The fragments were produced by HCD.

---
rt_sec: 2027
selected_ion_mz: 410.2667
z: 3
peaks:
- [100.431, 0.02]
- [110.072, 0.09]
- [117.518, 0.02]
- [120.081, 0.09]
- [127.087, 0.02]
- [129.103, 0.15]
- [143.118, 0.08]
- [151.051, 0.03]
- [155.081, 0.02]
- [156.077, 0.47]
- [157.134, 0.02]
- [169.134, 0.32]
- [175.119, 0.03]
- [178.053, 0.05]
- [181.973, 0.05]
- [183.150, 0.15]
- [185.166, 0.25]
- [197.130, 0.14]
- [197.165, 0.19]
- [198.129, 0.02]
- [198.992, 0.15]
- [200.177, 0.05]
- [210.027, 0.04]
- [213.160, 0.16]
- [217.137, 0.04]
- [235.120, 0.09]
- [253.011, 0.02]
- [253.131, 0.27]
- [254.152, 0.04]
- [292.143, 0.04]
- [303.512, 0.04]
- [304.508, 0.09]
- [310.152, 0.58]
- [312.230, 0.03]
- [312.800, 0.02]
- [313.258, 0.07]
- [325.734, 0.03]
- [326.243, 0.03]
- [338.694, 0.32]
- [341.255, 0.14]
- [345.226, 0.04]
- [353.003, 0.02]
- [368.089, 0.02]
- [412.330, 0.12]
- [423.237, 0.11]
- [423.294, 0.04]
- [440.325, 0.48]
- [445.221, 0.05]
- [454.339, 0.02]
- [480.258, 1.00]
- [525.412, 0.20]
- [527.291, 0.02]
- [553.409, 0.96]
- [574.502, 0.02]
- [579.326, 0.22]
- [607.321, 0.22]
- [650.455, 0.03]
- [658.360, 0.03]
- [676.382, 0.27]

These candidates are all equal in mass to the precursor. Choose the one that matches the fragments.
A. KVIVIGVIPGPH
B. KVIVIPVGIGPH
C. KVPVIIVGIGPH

Selected: B, KVIVIPVGIGPH. The number of matched b and y ions is 8 for A, 13 for B and 8 for C.

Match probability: 99%
Labelled peaks:
* 156.077 = y1+
* 253.131 = y2+
* 310.152 = y3+
* 423.237 = y4+
* 480.258 = y5+
* 579.326 = y6+
* 676.382 = y7+
* 338.694 = y7++
* 341.255 = b3+
* 440.325 = b4+
* 553.409 = b5+
* 650.455 = b6+
* 325.734 = b6++
* 235.120 = y2-H2O+
* 292.143 = y3-H2O+
* 423.294 = b4-NH3+
* 200.177 = a2+
* 313.258 = a3+
* 412.330 = a4+
* 525.412 = a5+
* 127.087 = int(GP-CO)
* 155.081 = int(GP)
* 169.134 = int(PV-CO)
* 185.166 = int(VI-CO)
* 197.130 = int(PV)
* 213.160 = int(VI)
* 254.152 = int(PVG)
* 312.230 = int(VIV)
* 326.243 = int(IVI)
* 110.072 = immonium H